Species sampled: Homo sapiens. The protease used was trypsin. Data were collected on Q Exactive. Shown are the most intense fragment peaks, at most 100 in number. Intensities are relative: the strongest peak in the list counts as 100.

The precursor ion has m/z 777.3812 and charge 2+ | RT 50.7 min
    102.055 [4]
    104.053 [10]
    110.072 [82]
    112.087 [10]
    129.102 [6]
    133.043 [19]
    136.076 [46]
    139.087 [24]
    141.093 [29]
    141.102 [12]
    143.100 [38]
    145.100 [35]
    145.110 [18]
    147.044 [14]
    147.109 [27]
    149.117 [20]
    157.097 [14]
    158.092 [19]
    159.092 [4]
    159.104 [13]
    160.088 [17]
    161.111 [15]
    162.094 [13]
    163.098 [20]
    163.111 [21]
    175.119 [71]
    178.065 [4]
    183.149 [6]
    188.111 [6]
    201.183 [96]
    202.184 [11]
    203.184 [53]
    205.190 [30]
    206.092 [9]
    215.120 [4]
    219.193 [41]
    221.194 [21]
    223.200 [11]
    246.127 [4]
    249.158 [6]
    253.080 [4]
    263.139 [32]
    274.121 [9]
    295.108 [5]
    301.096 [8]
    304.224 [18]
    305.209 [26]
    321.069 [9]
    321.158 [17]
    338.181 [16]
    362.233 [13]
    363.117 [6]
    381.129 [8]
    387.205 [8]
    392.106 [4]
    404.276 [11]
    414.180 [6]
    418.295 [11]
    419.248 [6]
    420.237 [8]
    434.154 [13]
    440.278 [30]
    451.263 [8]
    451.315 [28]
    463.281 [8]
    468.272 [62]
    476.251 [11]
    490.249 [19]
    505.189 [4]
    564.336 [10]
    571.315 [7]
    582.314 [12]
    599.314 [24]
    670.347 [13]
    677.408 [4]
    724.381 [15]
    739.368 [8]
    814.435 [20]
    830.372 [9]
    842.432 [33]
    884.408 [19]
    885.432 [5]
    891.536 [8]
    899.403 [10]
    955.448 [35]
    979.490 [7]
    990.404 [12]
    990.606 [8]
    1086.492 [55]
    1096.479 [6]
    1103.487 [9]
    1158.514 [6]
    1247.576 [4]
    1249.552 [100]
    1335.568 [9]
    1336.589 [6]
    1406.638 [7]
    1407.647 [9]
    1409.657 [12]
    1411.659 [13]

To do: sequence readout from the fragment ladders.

The precursor is at m/z 777.3812, its charge is 2+, and its neutral mass is 1552.748 Da.

We read the y series from the C-terminus, starting from water plus a proton (19.018):
y1 175.119: +156.101 = R
y2 338.181: +163.062 = Y
y3 451.263: +113.082 = L/I
y5 724.381: +273.118 = tentatively C(+57.02) + L/I, or S + W, order unknown
y6 884.408: +160.027 = C(+57.02)
y7 955.448: +71.040 = A
y8 1086.492: +131.044 = M
Step from the last y ion to MH+: 467.26 = Y with the terminal +304.21

b ladder from the N-terminus, baseline proton = 1.007:
b1 468.272: +467.265 = Y with the terminal +304.21
b2 599.314: +131.042 = M
b3 670.347: +71.033 = A
b4 830.372: +160.025 = C(+57.02)
b5 990.404: +160.032 = C(+57.02)
b6 1103.487: +113.083 = L/I
Beyond the last b ion, up to the whole peptide (MH+, less water): 432.26 = a gap, not read here

The matched peptide reads (itraq8)-YMAC(cam)C(cam)LLYR and has a calculated mass of 1552.751 Da. Note that the steps do not separate L from I.

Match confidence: 0.99
Labelled peaks: 175.119: y1, 338.181: y2, 451.263: y3, 724.381: y5, 884.408: y6, 955.448: y7, 1086.492: y8, 468.272: b1, 599.314: b2, 670.347: b3, 830.372: b4, 990.404: b5, 1103.487: b6, 158.092: y1-17, 321.158: y2-17, 440.278: a1, 571.315: a2, 363.117: MAC(cam) internal, 387.205: C(cam)LL internal, 392.106: AC(cam)C(cam) internal, 434.154: C(cam)C(cam)L internal, 505.189: AC(cam)C(cam)L internal, 104.053: imm. M, 112.087: imm. R-17, 133.043: imm. C(cam), 136.076: imm. Y, 305.209: whole tag